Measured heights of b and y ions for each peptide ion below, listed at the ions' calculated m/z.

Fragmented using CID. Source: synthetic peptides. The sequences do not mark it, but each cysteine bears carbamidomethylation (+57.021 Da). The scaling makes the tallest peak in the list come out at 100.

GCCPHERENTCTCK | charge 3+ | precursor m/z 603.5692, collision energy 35
<peaks>
[218.059, 4] = b2
[307.143, 1] = y2
[378.090, 5] = b3
[392.160, 1] = y6++
[408.191, 1] = y3
[449.176, 2] = b7++
[456.681, 1] = y7++
[513.698, 2] = b8++
[534.732, 11] = y8++
[568.222, 3] = y4
[570.719, 3] = b9++
[599.253, 1] = y9++
[612.202, 3] = b5
[621.243, 1] = b10++
[667.782, 15] = y10++
[669.269, 4] = y5
[701.258, 1] = b11++
[716.309, 100] = y11++
[741.244, 4] = b6
[751.782, 4] = b12++
[783.312, 2] = y6
[796.324, 71] = y12++
[831.797, 5] = b13++
[876.339, 1] = y13++
[912.355, 2] = y7
[1026.388, 1] = b8
[1068.456, 1] = y8
[1197.499, 1] = y9
[1241.479, 1] = b10
[1334.558, 1] = y10
</peaks>

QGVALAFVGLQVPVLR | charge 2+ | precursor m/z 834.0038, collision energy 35
<peaks>
[285.156, 3] = b3
[288.203, 2] = y2
[356.193, 2] = b4
[387.271, 3] = y3
[441.282, 3] = y8++
[469.277, 4] = b5
[484.324, 100] = y4
[490.816, 1] = y9++
[540.314, 8] = b6
[564.350, 1] = y10++
[583.393, 47] = y5
[656.411, 2] = y12++
[687.382, 12] = b7
[691.930, 1] = y13++
[711.451, 39] = y6
[741.464, 6] = y14++
[786.451, 39] = b8
[824.535, 48] = y7
[843.472, 3] = b9
[881.557, 94] = y8
[956.556, 18] = b10
[980.625, 31] = y9
[1084.615, 28] = b11
[1127.693, 34] = y10
[1183.683, 72] = b12
[1198.731, 30] = y11
[1280.736, 1] = b13
[1311.815, 8] = y12
[1379.805, 3] = b14
[1382.852, 6] = y13
[1481.920, 1] = y14
[1492.889, 10] = b15
[1538.942, 1] = y15
</peaks>

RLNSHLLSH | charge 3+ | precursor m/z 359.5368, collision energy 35
<peaks>
[122.058, 1] = y2++
[156.077, 93] = y1
[192.621, 1] = b3++
[235.142, 6] = y4++
[236.137, 1] = b4++
[243.109, 33] = y2
[270.192, 20] = b2
[303.672, 19] = y5++
[304.667, 100] = b5++
[356.193, 1] = y3
[384.235, 16] = b3
[417.751, 32] = b7++
[461.267, 63] = b8++
[469.277, 97] = y4
[471.267, 69] = b4
[606.336, 3] = y5
[608.326, 40] = b5
[693.368, 1] = y6
[721.410, 4] = b6
[807.411, 1] = y7
[834.494, 1] = b7
</peaks>

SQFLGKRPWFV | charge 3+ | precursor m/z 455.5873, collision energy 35
<peaks>
[216.098, 22] = b2
[265.155, 2] = y2
[363.166, 5] = b3
[409.238, 2] = b7++
[416.745, 7] = y6++
[445.256, 5] = y7++
[476.250, 2] = b4
[501.798, 14] = y8++
[533.272, 1] = b5
[548.287, 2] = y4
[550.804, 6] = b9++
[575.332, 100] = y9++
[624.338, 48] = b10++
[639.361, 5] = y10++
[661.367, 1] = b6
[704.388, 1] = y5
[817.468, 1] = b7
[832.483, 1] = y6
[889.504, 1] = y7
[1002.588, 1] = y8
</peaks>

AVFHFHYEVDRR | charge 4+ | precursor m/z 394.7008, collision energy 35
<peaks>
[166.114, 2] = y2++
[171.113, 4] = b2
[175.119, 1] = y1
[223.627, 1] = y3++
[225.458, 1] = y5+++
[228.124, 1] = b4++
[247.127, 1] = b6+++
[273.161, 1] = y4++
[279.812, 1] = y6+++
[301.482, 1] = b7+++
[301.658, 1] = b5++
[318.181, 1] = b3
[325.498, 1] = y7+++
[331.220, 1] = y2
[337.683, 1] = y5++
[370.187, 1] = b6++
[374.521, 2] = y8+++
[377.519, 2] = b9+++
[419.214, 2] = y6++
[420.207, 6] = y9+++
[446.247, 1] = y3
[451.719, 1] = b7++
[455.240, 1] = b4
[469.230, 100] = y10+++
[487.744, 1] = y7++
[502.253, 8] = y11+++
[516.240, 1] = b8++
[545.315, 1] = y4
[561.278, 6] = y8++
[602.309, 1] = b5
[623.288, 1] = b10++
[629.807, 1] = y9++
[674.358, 1] = y5
[703.342, 1] = y10++
[739.367, 1] = b6
[837.421, 1] = y6
[1031.473, 1] = b8
</peaks>

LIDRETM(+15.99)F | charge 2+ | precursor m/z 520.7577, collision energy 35
<peaks>
[166.086, 13] = y1
[227.175, 21] = b2
[313.122, 23] = y2
[314.177, 3] = b5++
[342.202, 6] = b3
[350.160, 1] = y5++
[364.701, 2] = b6++
[407.674, 1] = y6++
[414.169, 9] = y3
[438.218, 88] = b7++
[464.216, 3] = y7++
[498.303, 27] = b4
[543.212, 1] = y4
[627.346, 15] = b5
[699.313, 8] = y5
[728.394, 36] = b6
[814.340, 100] = y6
[875.429, 50] = b7
[927.424, 4] = y7
</peaks>

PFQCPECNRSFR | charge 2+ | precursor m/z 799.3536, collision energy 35
<peaks>
[245.128, 21] = b2
[322.187, 17] = y2
[373.187, 59] = b3
[409.219, 29] = y3
[420.201, 3] = y6++
[533.218, 50] = b4
[533.248, 50] = y8++
[565.320, 14] = y4
[595.247, 36] = b9++
[613.264, 39] = y9++
[630.270, 10] = b5
[677.293, 29] = y10++
[679.363, 19] = y5
[712.298, 10] = b11++
[750.827, 38] = y11++
[759.313, 46] = b6
[839.394, 100] = y6
[919.344, 7] = b7
[968.437, 3] = y7
[1033.387, 9] = b8
[1065.489, 40] = y8
[1189.488, 39] = b9
[1225.520, 16] = y9
[1276.520, 28] = b10
[1353.579, 5] = y10
[1423.588, 41] = b11
</peaks>

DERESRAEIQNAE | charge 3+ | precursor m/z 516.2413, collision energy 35
<peaks>
[148.060, 3] = y1
[201.093, 1] = b3++
[219.098, 3] = y2
[245.077, 1] = b2
[265.614, 1] = b4++
[309.130, 1] = b5++
[333.140, 2] = y3
[387.180, 1] = b6++
[401.178, 1] = b3
[422.699, 1] = b7++
[461.199, 5] = y4
[487.220, 3] = b8++
[530.221, 1] = b4
[543.762, 10] = b9++
[574.283, 1] = y5
[607.792, 17] = b10++
[617.253, 1] = b5
[651.823, 1] = y11++
[664.813, 28] = b11++
[700.332, 100] = b12++
[703.326, 1] = y6
[716.345, 1] = y12++
[774.363, 1] = y7
[844.391, 1] = b7
[973.433, 1] = b8
[1086.517, 1] = b9
</peaks>

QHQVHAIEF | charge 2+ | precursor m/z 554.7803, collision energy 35
<peaks>
[166.086, 6] = y1
[247.130, 1] = b4++
[266.125, 4] = b2
[295.129, 34] = y2
[315.659, 1] = b5++
[351.178, 3] = b6++
[358.192, 1] = y6++
[394.183, 3] = b3
[408.213, 19] = y3
[422.222, 1] = y7++
[472.241, 100] = b8++
[479.250, 10] = y4
[490.751, 5] = y8++
[493.252, 3] = b4
[616.309, 15] = y5
[630.311, 6] = b5
[701.348, 7] = b6
[715.377, 6] = y6
[814.432, 38] = b7
[843.436, 14] = y7
[943.474, 2] = b8
[980.495, 1] = y8
</peaks>